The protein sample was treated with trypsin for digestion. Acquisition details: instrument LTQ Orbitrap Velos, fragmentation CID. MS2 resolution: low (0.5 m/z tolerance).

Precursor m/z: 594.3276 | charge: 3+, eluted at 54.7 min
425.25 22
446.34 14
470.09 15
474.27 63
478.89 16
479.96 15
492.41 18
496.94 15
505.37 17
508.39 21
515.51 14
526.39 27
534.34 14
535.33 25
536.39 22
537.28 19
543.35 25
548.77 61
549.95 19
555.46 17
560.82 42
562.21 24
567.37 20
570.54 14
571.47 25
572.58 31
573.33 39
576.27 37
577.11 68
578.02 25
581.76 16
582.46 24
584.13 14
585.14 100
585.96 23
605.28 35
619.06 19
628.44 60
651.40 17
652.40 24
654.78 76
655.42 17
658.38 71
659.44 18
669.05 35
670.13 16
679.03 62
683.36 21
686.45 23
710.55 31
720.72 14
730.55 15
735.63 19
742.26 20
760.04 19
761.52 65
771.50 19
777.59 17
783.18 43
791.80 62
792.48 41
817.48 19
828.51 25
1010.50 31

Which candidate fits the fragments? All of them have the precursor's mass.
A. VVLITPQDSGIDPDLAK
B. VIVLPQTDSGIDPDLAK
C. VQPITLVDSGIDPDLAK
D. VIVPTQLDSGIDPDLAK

VVLITPQDSGIDPDLAK, candidate A.

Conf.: 0.99
Peak assignments: y4 446.34, y5 +P 543.35, y6 +D 658.38, y7 +I 771.50, y8 +G 828.51, y12(2+) 628.44, y13(2+) +T 679.03, y14(2+) +I 735.63, y15(2+) +L 791.80, b5 526.39, b10 1010.50, b5-H2O 508.39, y6 isotope 659.44